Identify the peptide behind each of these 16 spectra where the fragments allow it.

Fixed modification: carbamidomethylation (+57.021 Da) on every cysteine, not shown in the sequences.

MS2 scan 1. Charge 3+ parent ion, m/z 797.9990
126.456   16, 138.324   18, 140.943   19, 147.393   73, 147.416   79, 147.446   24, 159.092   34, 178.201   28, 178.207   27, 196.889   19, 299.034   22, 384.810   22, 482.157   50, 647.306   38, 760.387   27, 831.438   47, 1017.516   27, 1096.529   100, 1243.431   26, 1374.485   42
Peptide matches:
  HSSEEEGEAGDDMWAISDAQAR picked at isotope +1 | tentative
Observed mass: 2390.975 Da (M+1 peak)
Annotation: 159.092 [immonium W], 647.306 [y6], 760.387 [y7], 831.438 [y8], 1017.516 [y9], 1243.431 [b12], 1374.485 [b13]

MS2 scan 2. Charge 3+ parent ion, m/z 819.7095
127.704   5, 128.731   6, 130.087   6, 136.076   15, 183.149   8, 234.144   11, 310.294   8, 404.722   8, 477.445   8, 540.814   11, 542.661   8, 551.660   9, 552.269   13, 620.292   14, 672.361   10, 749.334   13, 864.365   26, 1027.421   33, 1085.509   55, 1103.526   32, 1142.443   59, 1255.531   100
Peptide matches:
  KLDSIDSENTVLDYN[Deamidated]EGDDVSK | fairly confident
Modifications: deamidation on N15 | Theoretical neutral mass: 2456.1078 Da | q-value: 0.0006 | Protein: Zinc finger protein on ecdysone puffs isoform X1 (LOC113494806, A0A7E5VLA1) | Position in protein: 399-420 | Observed mass: 2456.107 Da
Annotation: 130.087 [y1-17], 136.076 [immonium Y], 234.144 [y2], 552.269 [b10^2], 620.292 [y6], 672.361 [b6], 749.334 [y7], 864.365 [y8], 1027.421 [y9], 1085.509 [b10-18], 1103.526 [b10], 1142.443 [y10], 1255.531 [y11]

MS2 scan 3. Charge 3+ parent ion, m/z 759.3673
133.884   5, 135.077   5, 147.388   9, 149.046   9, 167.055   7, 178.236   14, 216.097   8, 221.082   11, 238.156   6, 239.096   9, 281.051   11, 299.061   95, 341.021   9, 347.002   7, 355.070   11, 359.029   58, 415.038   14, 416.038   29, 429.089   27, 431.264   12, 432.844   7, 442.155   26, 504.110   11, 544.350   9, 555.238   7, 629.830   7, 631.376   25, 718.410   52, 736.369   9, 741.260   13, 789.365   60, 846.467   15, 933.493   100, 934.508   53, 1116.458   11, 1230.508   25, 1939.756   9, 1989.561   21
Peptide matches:
  TN[Deamidated]SKDEIPDDNISQSSLGGGIK | tentative
Observed mass: 2275.080 Da
Annotation: 431.264 [y5], 442.155 [PDDN internal], 544.350 [y6], 555.238 [PDDNI internal], 629.830 [y13-17^2], 631.376 [y7], 718.410 [y8], 789.365 [b7], 846.467 [y9], 933.493 [y10], 1116.458 [b10], 1230.508 [b11]

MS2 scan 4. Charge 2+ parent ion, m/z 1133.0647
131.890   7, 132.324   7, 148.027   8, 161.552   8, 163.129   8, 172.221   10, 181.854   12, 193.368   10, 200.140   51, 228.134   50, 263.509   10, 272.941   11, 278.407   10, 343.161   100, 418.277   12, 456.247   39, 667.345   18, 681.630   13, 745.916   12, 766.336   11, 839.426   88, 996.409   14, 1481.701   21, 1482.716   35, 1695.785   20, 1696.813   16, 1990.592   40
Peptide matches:
  NIDIIDVFATDHAPHTVEEK picked at isotope +1 | fairly confident
Modifications: none | Theoretical neutral mass: 2263.1121 Da | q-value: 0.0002 | Protein: Beta-galactosidase (LOC113504558, A0A7E5WQU6) | Position in protein: 2370-2389 | Observed mass: 2264.115 Da (M+1 peak)
Annotation: 200.140 [a2], 228.134 [b2], 343.161 [b3], 456.247 [b4], 839.426 [y7], 1481.701 [y13], 1482.716 [y13 isotope], 1695.785 [y15]

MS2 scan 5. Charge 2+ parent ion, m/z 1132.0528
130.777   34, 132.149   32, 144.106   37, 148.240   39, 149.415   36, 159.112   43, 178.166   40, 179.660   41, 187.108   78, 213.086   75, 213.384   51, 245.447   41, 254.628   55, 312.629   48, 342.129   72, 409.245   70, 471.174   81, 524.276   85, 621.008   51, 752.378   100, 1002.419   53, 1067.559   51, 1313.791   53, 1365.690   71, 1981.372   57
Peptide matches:
  SVLPDEEQADLSQVEVN[Deamidated]YVK | fairly confident
Modifications: deamidation on N17 | Theoretical neutral mass: 2262.0903 Da | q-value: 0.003 | Observed mass: 2262.091 Da
Annotation: 159.112 [a2], 187.108 [b2], 342.129 [PDE internal], 409.245 [y3], 471.174 [PDEE internal], 524.276 [y4], 752.378 [y6], 1365.690 [y12]

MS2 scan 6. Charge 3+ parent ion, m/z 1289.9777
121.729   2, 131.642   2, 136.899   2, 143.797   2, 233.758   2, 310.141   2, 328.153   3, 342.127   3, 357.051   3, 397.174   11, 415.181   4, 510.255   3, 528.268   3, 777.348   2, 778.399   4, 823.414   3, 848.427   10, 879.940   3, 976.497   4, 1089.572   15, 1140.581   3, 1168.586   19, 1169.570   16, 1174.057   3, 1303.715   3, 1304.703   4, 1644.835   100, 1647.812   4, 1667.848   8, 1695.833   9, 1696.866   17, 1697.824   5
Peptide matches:
  EEELVRDSPLPTESLPTESIPEDTLLQAETIQMR picked at isotope +1 | tentative
Observed mass: 3866.911 Da (M+1 peak)
Annotation: 310.141 [PTE-18 internal], 328.153 [PTE internal], 342.127 [PED internal], 415.181 [PTES internal], 528.268 [PTESL internal], 848.427 [y7], 976.497 [y8], 1089.572 [y9], 1168.586 [b10], 1303.715 [y11], 1644.835 [y14], 1667.848 [a15], 1695.833 [b15]

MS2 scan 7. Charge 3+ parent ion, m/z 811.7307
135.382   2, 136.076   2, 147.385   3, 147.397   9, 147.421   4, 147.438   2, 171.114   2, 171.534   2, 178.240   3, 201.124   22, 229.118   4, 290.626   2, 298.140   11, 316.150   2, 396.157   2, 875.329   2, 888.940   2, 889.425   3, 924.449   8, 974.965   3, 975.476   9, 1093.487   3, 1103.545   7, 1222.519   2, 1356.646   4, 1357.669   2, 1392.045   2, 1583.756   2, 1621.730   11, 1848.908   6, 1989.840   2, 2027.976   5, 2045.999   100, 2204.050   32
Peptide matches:
  DISAPTATYRPYTEEYATVQR picked at isotope +1 | fairly confident
Modifications: none | Theoretical neutral mass: 2431.1656 Da | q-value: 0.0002 | Observed mass: 2432.170 Da (M+1 peak)
Annotation: 136.076 [immonium Y], 201.124 [a2], 229.118 [b2], 298.140 [b3-18], 316.150 [b3], 888.940 [y14^2], 924.449 [y15^2], 974.965 [y16^2], 1356.646 [y11], 2027.976 [y17-18], 2045.999 [y17], 2204.050 [y19]

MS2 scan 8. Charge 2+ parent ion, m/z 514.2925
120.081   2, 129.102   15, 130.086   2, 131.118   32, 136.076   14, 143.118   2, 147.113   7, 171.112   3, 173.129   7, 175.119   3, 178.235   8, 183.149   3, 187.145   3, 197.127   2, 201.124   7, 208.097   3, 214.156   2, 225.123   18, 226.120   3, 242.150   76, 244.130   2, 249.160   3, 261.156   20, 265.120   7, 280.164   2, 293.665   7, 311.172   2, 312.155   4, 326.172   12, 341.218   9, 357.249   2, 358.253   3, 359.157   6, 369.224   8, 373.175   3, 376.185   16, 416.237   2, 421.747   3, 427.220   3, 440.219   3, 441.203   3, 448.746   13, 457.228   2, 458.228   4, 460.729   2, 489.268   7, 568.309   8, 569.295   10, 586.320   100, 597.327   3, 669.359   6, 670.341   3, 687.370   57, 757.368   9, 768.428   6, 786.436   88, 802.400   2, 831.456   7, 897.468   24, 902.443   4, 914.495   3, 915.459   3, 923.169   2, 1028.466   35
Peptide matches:
  LQVTPLN[Deamidated]NK | fairly confident
Modifications: deamidation on N7 | Theoretical neutral mass: 1026.5710 Da | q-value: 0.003 | Observed mass: 1026.570 Da
Annotation: 129.102 [y1-18], 130.086 [y1-17], 147.113 [y1], 173.129 [VT-28 internal], 201.124 [VT internal], 214.156 [a2], 225.123 [b2-17], 242.150 [b2], 244.130 [y2-17], 261.156 [y2], 293.665 [y5^2], 326.172 [PLN[Deamidated] internal], 341.218 [b3], 359.157 [y3-17], 376.185 [y3], 427.220 [TPLN[Deamidated] internal], 448.746 [y8-18^2], 489.268 [y4], 569.295 [y5-17], 586.320 [y5], 669.359 [y6-18], 670.341 [y6-17], 687.370 [y6], 768.428 [y7-18], 786.436 [y7], 897.468 [y8-17], 914.495 [y8]

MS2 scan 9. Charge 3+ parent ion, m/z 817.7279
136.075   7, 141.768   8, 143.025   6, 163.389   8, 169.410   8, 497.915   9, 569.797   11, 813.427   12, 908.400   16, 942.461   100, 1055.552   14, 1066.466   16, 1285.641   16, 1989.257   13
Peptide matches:
  RLNLSDNEITEVSAAM[Oxidation]DNWQK picked at isotope +1 | tentative
  RLNLSDNEITEVSAAMDNW[Oxidation]QK picked at isotope +1 | doubtful
  RLNLSDNEITEVSSAMDNWQK picked at isotope +1 | doubtful
Observed mass: 2450.162 Da (M+1 peak)
Annotation (first sequence): 569.797 [b10-18^2], 813.427 [b7], 908.400 [y7], 942.461 [b8], 1055.552 [b9], 1066.466 [y9], 1285.641 [b11]

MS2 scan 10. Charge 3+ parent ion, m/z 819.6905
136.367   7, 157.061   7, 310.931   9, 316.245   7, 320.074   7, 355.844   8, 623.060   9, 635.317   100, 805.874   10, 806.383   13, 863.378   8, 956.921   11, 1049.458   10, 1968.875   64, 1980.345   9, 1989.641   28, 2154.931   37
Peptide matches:
  SNTGEGGENADRYLN[Deamidated]QDPEFSR | tentative
  SNTGEGGEN[Deamidated]ADRYLNQDPEFSR | doubtful
  SNTGEGGENADRYLNQ[Deamidated]DPEFSR | doubtful
The fragments leave the site open.
Observed mass: 2456.050 Da
Annotation (first sequence): 635.317 [y5], 806.383 [y13^2], 1049.458 [y18^2], 1968.875 [y17], 2154.931 [y19]

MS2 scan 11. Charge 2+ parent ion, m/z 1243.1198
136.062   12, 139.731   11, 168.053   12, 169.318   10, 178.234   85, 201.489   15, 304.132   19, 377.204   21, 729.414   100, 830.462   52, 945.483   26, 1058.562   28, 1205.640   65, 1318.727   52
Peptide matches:
  AMTYQNDTQIIFLDTPGVVTEK picked at isotope +1 | fairly confident
Modifications: none | Theoretical neutral mass: 2483.2254 Da | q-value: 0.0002 | Protein: GTPase Era, mitochondrial (LOC113502407, A0A7E5WHX6) | Position in protein: 80-101 | Observed mass: 2484.225 Da (M+1 peak)
Annotation: 304.132 [b3], 377.204 [y3], 729.414 [y7], 830.462 [y8], 945.483 [y9], 1205.640 [y11], 1318.727 [y12]

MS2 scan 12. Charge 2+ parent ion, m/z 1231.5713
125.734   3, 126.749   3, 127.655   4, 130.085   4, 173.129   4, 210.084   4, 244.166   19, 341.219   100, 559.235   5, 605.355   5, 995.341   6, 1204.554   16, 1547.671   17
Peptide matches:
  TVENDLEIIDDPMEDEYVPPK picked at isotope +1 | fairly confident
Modifications: none | Theoretical neutral mass: 2460.1254 Da | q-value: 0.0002 | Protein: Polymerase delta-interacting protein 3-like (LOC113506096, A0A7E5WV90) | Position in protein: 167-187 | Observed mass: 2461.128 Da (M+1 peak)
Annotation: 130.085 [y1-17], 173.129 [a2], 244.166 [y2], 341.219 [y3], 559.235 [b5], 1204.554 [y10]

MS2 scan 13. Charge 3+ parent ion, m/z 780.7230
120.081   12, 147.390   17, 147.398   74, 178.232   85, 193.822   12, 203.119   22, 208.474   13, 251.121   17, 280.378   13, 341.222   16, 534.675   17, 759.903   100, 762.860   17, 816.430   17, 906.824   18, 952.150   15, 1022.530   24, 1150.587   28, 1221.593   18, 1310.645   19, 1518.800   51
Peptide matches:
  LGSGDDYLPLSAGASTSSYRPPK picked at isotope +1 | tentative
Observed mass: 2339.147 Da (M+1 peak)
Annotation: 341.222 [y3], 759.903 [y15^2], 1022.530 [y9], 1150.587 [y11], 1518.800 [y15]

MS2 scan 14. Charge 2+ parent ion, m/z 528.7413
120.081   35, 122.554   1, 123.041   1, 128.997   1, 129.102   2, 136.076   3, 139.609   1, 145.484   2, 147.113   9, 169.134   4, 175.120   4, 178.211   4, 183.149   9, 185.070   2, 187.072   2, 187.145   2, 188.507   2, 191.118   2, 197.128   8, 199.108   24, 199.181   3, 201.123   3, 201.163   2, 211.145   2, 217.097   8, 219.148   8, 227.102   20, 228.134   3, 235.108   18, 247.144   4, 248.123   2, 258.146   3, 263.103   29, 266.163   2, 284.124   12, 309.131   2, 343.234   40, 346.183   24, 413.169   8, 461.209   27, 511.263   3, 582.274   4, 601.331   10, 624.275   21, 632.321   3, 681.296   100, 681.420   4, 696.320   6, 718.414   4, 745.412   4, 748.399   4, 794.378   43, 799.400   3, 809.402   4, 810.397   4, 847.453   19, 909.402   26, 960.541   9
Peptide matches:
  FDIGYN[Deamidated]GNR | confident
Modifications: deamidation on N6 | Theoretical neutral mass: 1055.4672 Da | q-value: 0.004 | Observed mass: 1055.468 Da
Annotation: 120.081 [immonium F], 136.076 [immonium Y], 175.120 [y1], 235.108 [a2], 263.103 [b2], 346.183 [y3], 461.209 [y4], 624.275 [y5], 681.296 [y6], 794.378 [y7], 909.402 [y8]

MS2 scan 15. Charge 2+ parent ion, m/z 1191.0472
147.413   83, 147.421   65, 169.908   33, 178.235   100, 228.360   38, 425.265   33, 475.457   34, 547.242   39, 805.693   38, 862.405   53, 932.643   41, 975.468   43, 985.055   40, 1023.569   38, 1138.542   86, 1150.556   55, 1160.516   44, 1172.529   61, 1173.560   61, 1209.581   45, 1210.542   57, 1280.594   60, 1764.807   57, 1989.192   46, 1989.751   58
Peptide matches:
  EMQNIANNNAAAYIVSENEER picked at isotope +1 | fairly confident
Modifications: none | Theoretical neutral mass: 2379.0761 Da | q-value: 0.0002 | Observed mass: 2380.080 Da (M+1 peak)
Annotation: 547.242 [y4], 862.405 [y7], 975.468 [y8], 1138.542 [y9], 1209.581 [y10], 1280.594 [y11], 1764.807 [y16]

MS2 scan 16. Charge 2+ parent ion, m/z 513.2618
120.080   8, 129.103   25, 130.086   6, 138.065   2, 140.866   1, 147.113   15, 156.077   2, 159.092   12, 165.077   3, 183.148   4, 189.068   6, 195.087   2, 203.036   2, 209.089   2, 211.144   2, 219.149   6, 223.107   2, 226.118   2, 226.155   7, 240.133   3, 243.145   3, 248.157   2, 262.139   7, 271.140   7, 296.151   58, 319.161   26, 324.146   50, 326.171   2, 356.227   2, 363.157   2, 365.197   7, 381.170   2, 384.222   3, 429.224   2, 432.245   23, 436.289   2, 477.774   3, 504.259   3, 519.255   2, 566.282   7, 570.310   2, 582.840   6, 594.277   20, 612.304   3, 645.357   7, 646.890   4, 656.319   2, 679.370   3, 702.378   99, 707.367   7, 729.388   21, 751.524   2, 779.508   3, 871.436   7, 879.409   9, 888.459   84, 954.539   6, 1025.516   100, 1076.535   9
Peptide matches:
  HWGGGVLGN[Deamidated]K | confident
Modifications: deamidation on N9 | Theoretical neutral mass: 1024.5090 Da | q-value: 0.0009 | Observed mass: 1024.509 Da
Annotation: 129.103 [y1-18], 130.086 [y1-17], 147.113 [y1], 159.092 [immonium W], 262.139 [y2], 271.140 [GGGV internal], 296.151 [a2], 319.161 [y3], 324.146 [b2], 363.157 [b3-18], 381.170 [b3], 432.245 [y4], 504.259 [precursor-18^2], 566.282 [a6], 594.277 [b6], 645.357 [y7], 679.370 [a7], 702.378 [y8], 707.367 [b7], 871.436 [y9-17], 879.409 [b9], 888.459 [y9], 1025.516 [precursor]

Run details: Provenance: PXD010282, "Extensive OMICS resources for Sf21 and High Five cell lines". Organisms in this study: Spodoptera frugiperda and Trichoplusia ni. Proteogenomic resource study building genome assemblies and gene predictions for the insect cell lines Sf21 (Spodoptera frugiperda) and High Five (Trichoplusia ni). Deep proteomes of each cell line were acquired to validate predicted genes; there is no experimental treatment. Digestion protease: trypsin. Fragments with a clear isotope pattern were recalculated as singly charged ions.